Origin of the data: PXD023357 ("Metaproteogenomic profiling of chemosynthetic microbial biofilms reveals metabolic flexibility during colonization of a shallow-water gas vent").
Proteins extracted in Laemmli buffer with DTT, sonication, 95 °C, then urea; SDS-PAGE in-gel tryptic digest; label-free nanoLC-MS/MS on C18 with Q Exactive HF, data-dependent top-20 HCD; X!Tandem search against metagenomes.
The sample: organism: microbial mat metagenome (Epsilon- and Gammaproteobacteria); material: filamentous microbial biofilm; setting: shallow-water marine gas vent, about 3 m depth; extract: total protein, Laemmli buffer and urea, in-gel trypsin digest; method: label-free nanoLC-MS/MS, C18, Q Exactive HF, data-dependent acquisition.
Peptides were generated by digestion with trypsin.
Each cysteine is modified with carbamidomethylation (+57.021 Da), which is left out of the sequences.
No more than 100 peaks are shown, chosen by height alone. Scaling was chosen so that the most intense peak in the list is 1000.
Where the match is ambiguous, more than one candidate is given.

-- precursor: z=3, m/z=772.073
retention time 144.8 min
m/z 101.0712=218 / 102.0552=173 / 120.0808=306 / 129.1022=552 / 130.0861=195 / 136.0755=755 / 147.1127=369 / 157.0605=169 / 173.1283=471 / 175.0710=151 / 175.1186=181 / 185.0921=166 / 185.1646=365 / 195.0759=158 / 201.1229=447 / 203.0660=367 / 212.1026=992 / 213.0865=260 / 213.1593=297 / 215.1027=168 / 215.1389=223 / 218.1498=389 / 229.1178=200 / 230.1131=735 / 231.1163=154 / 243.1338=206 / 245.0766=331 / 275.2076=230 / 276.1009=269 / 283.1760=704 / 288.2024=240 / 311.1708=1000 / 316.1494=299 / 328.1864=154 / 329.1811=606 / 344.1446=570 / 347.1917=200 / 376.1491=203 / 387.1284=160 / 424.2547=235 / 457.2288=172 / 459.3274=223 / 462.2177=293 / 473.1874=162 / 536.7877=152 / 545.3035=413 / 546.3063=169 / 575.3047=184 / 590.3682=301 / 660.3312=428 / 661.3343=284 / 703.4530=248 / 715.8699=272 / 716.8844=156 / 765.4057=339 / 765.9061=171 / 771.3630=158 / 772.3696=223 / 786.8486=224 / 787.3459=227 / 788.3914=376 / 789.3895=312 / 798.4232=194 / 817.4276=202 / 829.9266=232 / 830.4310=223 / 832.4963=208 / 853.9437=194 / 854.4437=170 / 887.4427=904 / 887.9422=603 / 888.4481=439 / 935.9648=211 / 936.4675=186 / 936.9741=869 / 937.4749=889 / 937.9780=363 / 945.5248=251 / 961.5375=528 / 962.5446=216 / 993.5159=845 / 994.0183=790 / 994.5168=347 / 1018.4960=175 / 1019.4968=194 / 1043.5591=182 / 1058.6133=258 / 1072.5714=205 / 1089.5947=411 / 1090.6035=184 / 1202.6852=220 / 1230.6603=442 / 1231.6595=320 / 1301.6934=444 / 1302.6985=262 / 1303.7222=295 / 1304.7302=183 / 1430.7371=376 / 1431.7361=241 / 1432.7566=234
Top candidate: GATVIVDEVEAGDIKELIDEAK (prob. 99%)
Formula: C100H168N24O38
Calculated mass: 2313.1951 Da
Bonds covered: 17 of 21
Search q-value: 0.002
Precursor neutral mass: 2313.197 Da
Peptide ends: one end was not made by the enzyme
Stretches of unproven order: G1-T3, G12-D13, E16-L17
Ions assigned: 101.0712 (a2) | 102.0552 (imm. E) | 129.1022 (y1-18) | 130.0861 (y1-17) | 147.1127 (y1) | 185.1646 (internal VI-28) | 201.1229 (y2-17) | 212.1026 (b3-18) | 213.1593 (internal VI) | 215.1027 (internal VD) | 215.1389 (internal EL-28) | 218.1498 (y2) | 229.1178 (internal EV) | 230.1131 (b3) | 231.1163 (b3 isotope) | 243.1338 (internal EL) | 245.0766 (internal DE) | 311.1708 (b4-18) | 328.1864 (internal IVD) | 329.1811 (b4) | 344.1446 (internal VDE) | 347.1917 (y3) | 424.2547 (b5-18) | 457.2288 (internal IVDE) | 462.2177 (y4) | 473.1874 (internal DEVE) | 575.3047 (y5) | 715.8699 (y13^2+) | 765.4057 (y14^2+) | 765.9061 (y14^2+ isotope) | 817.4276 (y7) | 829.9266 (y15^2+) | 830.4310 (y15^2+ isotope) | 887.4427 (y16^2+) | 887.9422 (y16^2+ isotope) | 888.4481 (y16^2+ 2nd isotope) | 936.9741 (y17^2+) | 937.4749 (y17^2+ isotope) | 937.9780 (y17^2+ 2nd isotope) | 945.5248 (y8) | 993.5159 (y18^2+) | 994.0183 (y18^2+ isotope) | 994.5168 (y18^2+ 2nd isotope) | 1058.6133 (y9) | 1230.6603 (y11) | 1231.6595 (y11 isotope) | 1301.6934 (y12) | 1302.6985 (y12 isotope) | 1430.7371 (y13) | 1431.7361 (y13 isotope)